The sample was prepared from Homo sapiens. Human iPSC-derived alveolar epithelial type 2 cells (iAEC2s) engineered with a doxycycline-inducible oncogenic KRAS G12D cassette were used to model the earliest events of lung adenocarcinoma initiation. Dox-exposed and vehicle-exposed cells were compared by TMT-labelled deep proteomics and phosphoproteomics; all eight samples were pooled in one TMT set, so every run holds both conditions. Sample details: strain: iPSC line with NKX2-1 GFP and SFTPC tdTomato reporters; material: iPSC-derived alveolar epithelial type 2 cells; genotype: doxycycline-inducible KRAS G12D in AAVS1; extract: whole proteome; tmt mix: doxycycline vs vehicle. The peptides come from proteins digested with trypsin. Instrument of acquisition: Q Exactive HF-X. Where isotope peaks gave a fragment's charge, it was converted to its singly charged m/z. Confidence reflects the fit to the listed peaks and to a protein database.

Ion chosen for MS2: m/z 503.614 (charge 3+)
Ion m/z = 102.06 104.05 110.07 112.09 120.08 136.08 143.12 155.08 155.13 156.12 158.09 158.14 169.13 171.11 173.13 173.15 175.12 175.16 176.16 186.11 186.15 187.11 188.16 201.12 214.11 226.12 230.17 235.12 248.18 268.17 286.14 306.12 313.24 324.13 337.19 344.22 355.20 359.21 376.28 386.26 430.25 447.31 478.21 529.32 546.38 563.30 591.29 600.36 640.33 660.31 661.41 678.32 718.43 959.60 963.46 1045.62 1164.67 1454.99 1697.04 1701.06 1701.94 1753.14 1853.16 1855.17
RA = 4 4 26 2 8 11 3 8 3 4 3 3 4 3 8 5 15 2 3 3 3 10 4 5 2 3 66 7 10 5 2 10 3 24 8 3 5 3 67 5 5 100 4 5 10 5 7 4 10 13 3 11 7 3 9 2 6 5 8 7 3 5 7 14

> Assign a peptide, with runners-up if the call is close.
{"GEHPGLSIGDVAK(tmt)": 0.99}

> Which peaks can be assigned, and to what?
| m/z | ion |
|---|---|
| 102.06 | imm(E) |
| 110.07 | imm(H) |
| 143.12 | int. GL-CO |
| 155.08 | int. PG |
| 171.11 | int. GL |
| 173.13 | int. LS-CO |
| 201.12 | int. LS |
| 230.17 | tag ion |
| 235.12 | int. HP |
| 268.17 | int. PGL |
| 286.14 | int. IGD |
| 306.12 | b(3)-H2O |
| 324.13 | b(3) |
| 355.20 | int. PGLS |
| 376.28 | y(1) |
| 447.31 | y(2) |
| 478.21 | b(5) |
| 546.38 | y(3) |
| 563.30 | a(6) |
| 591.29 | b(6) |
| 660.31 | b(7)-H2O |
| 661.41 | y(4) |
| 678.32 | b(7) |
| 718.43 | y(5) |
| 963.46 | b(10) |

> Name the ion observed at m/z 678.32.
It is b(7) at m/z 678.32: the first 7 residues (GEHPGLS), charge 1+.

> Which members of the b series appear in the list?
b3, b5, b6, b7 and b10.

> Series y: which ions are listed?
y1, y2, y3, y4 and y5.